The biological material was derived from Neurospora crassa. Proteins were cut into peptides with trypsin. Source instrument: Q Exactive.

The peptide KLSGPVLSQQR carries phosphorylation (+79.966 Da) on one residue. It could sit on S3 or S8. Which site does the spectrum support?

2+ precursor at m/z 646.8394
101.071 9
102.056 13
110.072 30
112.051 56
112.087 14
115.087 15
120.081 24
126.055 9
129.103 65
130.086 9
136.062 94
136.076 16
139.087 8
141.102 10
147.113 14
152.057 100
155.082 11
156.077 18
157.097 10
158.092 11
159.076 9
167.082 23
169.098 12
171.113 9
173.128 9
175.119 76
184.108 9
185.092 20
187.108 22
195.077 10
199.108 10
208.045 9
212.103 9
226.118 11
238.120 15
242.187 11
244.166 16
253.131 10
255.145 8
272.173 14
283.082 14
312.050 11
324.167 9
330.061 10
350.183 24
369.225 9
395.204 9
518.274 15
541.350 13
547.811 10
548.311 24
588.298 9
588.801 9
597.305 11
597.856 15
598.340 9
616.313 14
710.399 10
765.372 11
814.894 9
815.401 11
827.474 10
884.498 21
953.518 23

Judged by y4 at 518.274, y7 at 827.474 and y8 at 884.498, the fit is to S3 and not to S8. S3 is the site: KLS(ph)GPVLSQQR.

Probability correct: 0.99
Assignments: 175.119 y1, 518.274 y4, 827.474 y7, 884.498 y8, 242.187 b2, 158.092 y1-NH3, 953.518 y9-H3PO4, 597.856 prec-H3PO4++, 101.071 Q immonium, 112.087 R-NH3 immonium